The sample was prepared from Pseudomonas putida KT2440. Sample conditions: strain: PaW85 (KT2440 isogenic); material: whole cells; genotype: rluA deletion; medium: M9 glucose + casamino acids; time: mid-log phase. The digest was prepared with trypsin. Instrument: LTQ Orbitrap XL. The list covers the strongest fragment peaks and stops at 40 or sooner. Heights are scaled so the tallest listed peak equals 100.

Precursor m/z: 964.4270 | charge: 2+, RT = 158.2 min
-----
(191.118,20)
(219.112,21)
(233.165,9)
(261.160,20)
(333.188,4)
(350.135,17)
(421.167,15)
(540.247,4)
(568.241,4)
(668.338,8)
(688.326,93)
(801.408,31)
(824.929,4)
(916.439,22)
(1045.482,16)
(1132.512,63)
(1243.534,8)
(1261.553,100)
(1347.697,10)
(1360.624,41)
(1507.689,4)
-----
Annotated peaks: {"y3": 333.188, "y6": 688.326, "y7": 801.408, "y8": 916.439, "y9": 1045.482, "y10": 1132.512, "y11": 1261.553, "y12": 1360.624, "y13": 1507.689, "b2": 219.112, "b5": 568.241, "y11-H2O": 1243.534, "a2": 191.118, "a5": 540.247, "FSD internal": 350.135}
Peptide matches:
1) AFSDFVESEDLPEESAR, probability 99%
Molecular formula: C83H122N20O33
Theoretical neutral mass: 1926.8483 Da
Mass error: -4.6 ppm
Share of listed intensity explained: 87%
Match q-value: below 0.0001
Protein: Nucleoid-associated protein PP_0973 (PP_0973, Q88P80)
Taxon: Pseudomonas putida
Measured neutral mass: 1926.839 Da